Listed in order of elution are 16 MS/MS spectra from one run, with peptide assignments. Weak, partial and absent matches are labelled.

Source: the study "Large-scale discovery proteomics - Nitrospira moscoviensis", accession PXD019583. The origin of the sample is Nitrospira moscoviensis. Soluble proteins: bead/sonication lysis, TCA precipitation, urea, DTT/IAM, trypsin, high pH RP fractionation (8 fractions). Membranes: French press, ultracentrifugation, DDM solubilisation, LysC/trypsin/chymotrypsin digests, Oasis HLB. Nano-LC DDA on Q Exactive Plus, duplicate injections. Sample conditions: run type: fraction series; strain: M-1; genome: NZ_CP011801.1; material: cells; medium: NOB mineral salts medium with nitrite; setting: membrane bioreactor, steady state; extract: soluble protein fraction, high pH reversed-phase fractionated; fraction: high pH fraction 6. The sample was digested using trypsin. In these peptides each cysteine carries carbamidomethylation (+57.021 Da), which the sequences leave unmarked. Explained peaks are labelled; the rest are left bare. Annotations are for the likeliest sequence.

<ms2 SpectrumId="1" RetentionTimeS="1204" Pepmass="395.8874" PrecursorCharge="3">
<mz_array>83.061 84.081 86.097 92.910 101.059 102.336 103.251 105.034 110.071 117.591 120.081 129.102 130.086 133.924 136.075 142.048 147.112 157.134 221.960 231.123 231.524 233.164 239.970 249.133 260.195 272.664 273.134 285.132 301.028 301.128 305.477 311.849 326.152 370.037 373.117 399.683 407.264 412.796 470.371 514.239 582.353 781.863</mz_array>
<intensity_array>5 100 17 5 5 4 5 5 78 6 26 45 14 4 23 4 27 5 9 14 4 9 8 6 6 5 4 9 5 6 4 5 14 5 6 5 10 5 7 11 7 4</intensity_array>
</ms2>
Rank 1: unidentified
Neutral mass: 1184.640 Da

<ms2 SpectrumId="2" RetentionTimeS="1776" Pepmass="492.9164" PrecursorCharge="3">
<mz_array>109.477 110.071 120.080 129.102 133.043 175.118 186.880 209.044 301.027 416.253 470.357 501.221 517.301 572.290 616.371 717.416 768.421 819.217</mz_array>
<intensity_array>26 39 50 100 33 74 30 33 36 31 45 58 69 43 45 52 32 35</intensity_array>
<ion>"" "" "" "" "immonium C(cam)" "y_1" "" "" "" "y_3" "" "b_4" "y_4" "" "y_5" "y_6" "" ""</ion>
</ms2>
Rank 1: SRPCVCTVTQIR 90%
Error: -4.3 ppm; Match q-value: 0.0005; Protein's organism: Nitrospira moscoviensis; Neutral mass: 1475.727 Da

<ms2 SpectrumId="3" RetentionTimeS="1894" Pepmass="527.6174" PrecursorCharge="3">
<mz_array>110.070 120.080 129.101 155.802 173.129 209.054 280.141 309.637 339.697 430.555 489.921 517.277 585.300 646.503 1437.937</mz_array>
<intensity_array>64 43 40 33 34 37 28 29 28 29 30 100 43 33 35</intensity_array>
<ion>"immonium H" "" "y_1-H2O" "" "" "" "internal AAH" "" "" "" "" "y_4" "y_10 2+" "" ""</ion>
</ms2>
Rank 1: IGVAAHHAGHLPSWK 60%
Neutral mass: 1579.830 Da

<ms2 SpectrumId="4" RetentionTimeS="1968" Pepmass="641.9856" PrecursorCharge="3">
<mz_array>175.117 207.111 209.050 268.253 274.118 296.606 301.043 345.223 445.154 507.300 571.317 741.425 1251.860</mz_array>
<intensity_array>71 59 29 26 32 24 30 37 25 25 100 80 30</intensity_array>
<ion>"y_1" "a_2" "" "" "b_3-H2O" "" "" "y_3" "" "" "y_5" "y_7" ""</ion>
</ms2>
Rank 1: FSGATHGLM[+15.9949]AGHVAPEAVR 60%
Neutral mass: 1922.935 Da

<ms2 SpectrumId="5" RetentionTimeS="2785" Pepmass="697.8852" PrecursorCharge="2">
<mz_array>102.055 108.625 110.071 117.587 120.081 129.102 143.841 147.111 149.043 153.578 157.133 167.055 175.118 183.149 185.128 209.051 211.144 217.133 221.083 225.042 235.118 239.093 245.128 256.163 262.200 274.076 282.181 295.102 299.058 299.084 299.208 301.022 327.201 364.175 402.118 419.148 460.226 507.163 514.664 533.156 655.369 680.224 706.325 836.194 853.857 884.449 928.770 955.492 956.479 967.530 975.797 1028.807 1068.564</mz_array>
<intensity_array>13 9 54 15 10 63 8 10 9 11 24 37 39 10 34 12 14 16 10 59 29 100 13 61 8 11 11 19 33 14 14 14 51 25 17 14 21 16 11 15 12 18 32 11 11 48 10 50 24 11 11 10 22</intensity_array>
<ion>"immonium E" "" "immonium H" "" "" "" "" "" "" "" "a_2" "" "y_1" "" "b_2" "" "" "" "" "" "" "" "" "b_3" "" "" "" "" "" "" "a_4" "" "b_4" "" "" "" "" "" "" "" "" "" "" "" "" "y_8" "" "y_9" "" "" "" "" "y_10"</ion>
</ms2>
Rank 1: ALAALAGAETTLHR 90%
Error: -8.5 ppm; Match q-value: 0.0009; Protein's organism: Nitrospira moscoviensis; Neutral mass: 1393.756 Da

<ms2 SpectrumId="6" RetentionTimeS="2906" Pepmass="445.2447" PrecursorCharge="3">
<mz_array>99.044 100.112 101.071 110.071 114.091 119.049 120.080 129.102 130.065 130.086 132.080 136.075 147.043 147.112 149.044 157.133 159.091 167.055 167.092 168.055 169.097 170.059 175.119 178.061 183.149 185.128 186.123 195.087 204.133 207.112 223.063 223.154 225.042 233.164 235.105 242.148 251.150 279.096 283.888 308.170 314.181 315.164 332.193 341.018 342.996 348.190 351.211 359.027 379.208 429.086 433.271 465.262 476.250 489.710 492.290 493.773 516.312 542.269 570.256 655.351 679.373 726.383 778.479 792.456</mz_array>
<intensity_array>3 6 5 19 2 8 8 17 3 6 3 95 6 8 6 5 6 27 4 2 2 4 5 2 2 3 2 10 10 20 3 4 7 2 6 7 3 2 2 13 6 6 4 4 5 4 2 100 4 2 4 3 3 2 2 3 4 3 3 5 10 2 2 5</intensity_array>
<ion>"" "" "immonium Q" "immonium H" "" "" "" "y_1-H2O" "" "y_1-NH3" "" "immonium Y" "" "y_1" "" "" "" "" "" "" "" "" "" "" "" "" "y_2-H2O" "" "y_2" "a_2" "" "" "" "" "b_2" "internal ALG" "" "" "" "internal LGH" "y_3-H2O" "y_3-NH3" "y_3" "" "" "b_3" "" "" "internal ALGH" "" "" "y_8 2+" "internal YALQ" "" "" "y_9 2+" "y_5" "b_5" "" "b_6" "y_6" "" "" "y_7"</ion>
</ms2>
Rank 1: YALGHIYALQGK 99%
Error: -5.1 ppm; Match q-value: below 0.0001; Protein's organism: Nitrospira moscoviensis; Neutral mass: 1332.712 Da

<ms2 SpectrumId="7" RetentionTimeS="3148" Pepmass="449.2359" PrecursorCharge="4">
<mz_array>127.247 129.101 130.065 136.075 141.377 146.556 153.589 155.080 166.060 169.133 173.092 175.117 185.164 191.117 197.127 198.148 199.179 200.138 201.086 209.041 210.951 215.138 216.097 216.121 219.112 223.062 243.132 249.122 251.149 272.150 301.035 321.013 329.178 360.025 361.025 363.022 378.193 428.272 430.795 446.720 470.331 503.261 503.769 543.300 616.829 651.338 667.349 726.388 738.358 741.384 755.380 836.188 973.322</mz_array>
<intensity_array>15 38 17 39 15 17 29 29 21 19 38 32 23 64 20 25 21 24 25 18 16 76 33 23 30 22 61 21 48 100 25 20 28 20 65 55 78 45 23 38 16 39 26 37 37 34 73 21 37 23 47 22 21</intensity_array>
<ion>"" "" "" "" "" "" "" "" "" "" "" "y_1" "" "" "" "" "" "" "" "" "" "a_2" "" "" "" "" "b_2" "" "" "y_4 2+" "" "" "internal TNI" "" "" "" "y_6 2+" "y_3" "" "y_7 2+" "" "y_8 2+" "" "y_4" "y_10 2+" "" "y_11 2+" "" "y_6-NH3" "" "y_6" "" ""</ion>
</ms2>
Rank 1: IEAFTNILHPDDRPR 99%
Error: -4.2 ppm; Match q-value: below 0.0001; Protein's organism: Nitrospira moscoviensis; Neutral mass: 1792.914 Da

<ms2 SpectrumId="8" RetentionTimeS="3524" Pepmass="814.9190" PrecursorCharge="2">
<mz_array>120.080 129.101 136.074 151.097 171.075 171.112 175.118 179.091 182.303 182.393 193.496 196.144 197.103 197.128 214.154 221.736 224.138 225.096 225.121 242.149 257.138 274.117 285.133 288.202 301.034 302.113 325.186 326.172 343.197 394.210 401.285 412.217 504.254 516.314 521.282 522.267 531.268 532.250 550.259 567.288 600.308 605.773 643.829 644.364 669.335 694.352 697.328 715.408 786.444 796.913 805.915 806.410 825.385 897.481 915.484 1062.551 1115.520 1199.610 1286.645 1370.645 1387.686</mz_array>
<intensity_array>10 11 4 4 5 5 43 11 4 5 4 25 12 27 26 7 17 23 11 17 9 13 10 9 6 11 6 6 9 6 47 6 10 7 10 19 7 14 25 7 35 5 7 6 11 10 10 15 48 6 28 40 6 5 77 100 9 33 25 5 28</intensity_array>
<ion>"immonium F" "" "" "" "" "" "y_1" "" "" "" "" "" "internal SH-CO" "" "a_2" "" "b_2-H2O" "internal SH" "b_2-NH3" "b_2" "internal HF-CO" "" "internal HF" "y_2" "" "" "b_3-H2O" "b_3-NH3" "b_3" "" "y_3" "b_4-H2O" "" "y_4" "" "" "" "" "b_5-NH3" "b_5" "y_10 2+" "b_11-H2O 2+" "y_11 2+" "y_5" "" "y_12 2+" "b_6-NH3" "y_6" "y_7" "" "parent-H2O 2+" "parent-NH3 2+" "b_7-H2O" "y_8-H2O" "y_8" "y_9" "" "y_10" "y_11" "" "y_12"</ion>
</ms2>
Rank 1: QLTSHFEAAQDLLR 99%
Error: -5.1 ppm; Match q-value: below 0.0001; Protein's organism: Nitrospira moscoviensis; Neutral mass: 1627.823 Da

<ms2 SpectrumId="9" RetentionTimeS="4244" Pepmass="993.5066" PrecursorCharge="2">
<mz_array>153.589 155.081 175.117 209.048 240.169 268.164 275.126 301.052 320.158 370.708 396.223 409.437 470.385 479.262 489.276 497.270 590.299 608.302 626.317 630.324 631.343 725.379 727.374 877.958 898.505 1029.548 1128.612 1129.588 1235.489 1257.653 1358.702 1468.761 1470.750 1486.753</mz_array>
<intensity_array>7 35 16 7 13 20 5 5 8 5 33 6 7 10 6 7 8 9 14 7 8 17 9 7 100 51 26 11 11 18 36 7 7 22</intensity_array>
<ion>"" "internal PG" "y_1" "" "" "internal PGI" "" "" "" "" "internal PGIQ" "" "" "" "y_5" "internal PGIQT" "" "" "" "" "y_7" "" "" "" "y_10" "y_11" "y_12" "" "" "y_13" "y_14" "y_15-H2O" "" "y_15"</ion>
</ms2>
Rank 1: MTPGIQTEVMPGLAAGSVAR 90%
Error: -4.4 ppm; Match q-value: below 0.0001; Protein's organism: Nitrospira moscoviensis; Neutral mass: 1984.999 Da

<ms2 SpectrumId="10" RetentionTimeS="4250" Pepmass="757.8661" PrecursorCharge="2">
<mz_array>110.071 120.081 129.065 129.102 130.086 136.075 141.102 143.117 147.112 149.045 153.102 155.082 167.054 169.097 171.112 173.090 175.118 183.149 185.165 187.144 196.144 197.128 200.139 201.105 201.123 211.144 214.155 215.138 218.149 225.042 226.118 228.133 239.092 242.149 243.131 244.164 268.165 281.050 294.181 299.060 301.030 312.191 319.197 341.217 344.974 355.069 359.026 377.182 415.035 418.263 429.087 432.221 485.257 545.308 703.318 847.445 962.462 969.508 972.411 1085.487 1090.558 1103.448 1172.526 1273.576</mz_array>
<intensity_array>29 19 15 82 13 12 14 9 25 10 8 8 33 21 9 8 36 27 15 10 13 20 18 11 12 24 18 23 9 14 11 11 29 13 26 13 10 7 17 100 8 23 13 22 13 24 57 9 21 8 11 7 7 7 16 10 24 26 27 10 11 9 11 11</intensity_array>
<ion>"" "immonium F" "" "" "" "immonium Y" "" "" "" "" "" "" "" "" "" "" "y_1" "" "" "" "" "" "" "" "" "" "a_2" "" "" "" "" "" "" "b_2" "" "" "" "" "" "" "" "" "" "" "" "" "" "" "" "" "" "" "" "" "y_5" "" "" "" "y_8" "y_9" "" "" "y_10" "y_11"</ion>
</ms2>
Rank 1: QLTSLGPDSYMFR 90%
Error: -3.9 ppm; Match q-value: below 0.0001; Protein's organism: Nitrospira moscoviensis; Neutral mass: 1513.718 Da

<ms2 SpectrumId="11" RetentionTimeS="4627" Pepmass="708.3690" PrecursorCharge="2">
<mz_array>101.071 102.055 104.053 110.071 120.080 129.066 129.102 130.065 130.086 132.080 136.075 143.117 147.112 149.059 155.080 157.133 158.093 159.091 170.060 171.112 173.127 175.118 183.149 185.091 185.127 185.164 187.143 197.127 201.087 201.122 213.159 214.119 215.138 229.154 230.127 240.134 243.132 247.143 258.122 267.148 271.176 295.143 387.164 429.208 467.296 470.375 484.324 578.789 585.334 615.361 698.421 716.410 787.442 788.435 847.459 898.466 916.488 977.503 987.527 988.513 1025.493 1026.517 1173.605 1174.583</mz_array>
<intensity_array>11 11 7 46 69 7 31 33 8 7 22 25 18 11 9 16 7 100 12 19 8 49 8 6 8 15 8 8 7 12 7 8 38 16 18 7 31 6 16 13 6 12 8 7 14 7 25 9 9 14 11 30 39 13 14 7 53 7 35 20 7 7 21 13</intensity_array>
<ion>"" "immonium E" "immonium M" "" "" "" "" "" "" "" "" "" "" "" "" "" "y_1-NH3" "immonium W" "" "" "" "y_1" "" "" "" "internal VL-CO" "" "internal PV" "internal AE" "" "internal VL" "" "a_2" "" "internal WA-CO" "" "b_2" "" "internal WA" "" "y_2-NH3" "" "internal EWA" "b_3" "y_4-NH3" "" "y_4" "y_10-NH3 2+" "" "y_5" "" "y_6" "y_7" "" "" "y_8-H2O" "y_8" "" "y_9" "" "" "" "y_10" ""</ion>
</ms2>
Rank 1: IEWAEATMPVLR 99%
Error: -3.1 ppm; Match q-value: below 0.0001; Protein's organism: Nitrospira moscoviensis; Neutral mass: 1414.723 Da

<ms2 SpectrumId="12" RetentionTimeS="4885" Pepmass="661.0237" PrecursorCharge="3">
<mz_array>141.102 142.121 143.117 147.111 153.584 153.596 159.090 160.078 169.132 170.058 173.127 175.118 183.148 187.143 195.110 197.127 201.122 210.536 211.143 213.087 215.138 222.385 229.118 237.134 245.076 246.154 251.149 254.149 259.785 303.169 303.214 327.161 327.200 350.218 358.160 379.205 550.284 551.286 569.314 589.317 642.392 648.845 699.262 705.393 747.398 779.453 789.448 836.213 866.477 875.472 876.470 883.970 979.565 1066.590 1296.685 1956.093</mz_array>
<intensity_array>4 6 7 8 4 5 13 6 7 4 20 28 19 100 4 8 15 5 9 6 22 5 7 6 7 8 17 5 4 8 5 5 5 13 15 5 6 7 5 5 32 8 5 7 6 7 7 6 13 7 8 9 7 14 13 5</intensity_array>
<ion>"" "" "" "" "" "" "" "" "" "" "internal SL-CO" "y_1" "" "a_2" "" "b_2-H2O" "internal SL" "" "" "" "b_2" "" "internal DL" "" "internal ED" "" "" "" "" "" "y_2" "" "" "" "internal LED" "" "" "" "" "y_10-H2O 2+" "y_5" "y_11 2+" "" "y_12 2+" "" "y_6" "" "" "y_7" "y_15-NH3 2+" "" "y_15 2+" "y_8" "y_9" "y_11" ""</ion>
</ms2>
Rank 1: TLEDLITESLSHPELKR 99%
Error: -1.8 ppm; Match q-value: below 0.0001; Protein's organism: Nitrospira moscoviensis; Neutral mass: 1980.049 Da

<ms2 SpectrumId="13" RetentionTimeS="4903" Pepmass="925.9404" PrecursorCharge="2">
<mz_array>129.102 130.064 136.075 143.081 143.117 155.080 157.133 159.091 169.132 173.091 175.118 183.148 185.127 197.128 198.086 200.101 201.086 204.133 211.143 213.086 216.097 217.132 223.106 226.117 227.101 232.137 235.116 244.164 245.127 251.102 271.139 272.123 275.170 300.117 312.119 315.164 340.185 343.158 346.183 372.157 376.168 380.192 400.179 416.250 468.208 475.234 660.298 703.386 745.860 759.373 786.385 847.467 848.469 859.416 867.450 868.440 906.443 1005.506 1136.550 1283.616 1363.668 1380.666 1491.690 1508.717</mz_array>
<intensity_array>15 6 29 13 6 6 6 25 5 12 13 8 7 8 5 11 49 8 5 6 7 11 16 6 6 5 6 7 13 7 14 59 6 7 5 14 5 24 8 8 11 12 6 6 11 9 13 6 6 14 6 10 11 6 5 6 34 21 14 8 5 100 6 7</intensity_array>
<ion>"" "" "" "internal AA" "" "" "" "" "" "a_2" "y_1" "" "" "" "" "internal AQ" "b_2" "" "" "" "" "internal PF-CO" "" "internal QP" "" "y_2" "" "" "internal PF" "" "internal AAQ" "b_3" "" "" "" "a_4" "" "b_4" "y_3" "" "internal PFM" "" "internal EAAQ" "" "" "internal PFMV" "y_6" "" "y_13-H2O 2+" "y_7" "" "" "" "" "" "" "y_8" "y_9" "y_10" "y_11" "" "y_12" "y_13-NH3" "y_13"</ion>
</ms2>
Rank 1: AEAAQPFMVFVNAENGR 99%
Error: -6.4 ppm; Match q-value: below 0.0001; Protein's organism: Nitrospira moscoviensis; Neutral mass: 1849.866 Da

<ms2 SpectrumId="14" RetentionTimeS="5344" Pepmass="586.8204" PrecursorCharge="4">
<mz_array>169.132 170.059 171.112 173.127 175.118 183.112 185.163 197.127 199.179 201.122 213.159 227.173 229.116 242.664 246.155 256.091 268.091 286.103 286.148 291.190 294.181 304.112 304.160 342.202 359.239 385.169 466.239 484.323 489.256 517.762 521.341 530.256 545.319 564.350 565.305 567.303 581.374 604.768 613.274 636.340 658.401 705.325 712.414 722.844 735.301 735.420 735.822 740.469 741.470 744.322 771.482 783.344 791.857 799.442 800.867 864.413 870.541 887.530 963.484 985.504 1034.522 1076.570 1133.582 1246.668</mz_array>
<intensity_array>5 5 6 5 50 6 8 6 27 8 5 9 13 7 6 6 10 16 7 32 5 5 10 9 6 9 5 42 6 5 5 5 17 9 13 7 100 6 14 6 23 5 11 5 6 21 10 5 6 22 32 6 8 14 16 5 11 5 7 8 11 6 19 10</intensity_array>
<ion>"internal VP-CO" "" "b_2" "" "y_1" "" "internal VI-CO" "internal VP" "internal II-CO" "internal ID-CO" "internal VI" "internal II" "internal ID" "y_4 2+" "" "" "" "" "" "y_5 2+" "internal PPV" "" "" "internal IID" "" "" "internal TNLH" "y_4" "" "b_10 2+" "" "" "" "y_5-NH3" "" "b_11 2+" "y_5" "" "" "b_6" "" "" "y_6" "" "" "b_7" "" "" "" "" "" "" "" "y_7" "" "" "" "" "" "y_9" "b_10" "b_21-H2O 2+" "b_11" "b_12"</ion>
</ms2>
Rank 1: GITNLHVPSDVIIDASMPPVIR 99%
Error: -4.1 ppm; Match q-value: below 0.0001; Protein's organism: Nitrospira moscoviensis; Neutral mass: 2343.252 Da

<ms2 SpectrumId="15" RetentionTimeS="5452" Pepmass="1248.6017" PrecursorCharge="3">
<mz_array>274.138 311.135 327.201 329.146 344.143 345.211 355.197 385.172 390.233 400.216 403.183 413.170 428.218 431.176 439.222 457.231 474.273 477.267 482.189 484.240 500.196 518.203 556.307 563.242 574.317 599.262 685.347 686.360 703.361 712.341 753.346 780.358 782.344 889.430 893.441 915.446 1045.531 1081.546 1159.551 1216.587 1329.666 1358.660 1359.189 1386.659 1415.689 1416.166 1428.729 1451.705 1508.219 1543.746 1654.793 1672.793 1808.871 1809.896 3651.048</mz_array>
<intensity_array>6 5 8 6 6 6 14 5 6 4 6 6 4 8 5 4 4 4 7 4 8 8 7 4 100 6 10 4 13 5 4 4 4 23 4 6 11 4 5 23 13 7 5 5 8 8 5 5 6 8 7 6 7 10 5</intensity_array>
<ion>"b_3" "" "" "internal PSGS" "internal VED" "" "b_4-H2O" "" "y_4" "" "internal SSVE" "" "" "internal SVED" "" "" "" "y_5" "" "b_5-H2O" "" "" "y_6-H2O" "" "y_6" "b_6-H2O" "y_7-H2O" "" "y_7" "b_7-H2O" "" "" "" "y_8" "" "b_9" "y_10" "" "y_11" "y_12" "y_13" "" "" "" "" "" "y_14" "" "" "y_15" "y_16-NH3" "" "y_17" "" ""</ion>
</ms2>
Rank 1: VSSVEDLNANGFSTLTTQAHQDVIGNGVWEPSGSVK 90%
Error: -6.5 ppm; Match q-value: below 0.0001; Protein's organism: Nitrospira moscoviensis; Neutral mass: 3742.783 Da

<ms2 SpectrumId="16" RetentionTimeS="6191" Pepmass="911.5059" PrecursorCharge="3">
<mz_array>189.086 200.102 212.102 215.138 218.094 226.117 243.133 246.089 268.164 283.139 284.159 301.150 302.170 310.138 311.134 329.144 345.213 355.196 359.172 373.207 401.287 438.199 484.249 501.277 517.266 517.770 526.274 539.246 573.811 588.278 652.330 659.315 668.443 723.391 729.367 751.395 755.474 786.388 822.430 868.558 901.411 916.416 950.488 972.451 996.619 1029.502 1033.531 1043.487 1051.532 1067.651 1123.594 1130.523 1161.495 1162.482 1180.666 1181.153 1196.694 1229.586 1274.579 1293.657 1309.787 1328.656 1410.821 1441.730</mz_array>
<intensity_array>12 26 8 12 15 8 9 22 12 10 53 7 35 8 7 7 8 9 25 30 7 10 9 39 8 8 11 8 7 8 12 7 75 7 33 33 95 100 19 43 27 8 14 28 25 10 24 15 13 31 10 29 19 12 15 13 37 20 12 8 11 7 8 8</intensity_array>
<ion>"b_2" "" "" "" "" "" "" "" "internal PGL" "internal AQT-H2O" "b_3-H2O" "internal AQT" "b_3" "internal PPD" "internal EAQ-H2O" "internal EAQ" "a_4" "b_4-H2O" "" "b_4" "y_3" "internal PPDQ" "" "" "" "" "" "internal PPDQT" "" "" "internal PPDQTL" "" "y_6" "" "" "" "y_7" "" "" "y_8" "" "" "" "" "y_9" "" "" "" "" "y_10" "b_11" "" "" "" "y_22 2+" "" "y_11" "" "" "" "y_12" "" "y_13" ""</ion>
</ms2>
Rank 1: TSLAPPDQTLVAQTIEAQLSPGLILR 98%
Error: -5.9 ppm; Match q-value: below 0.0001; Protein's organism: Nitrospira moscoviensis; Neutral mass: 2731.496 Da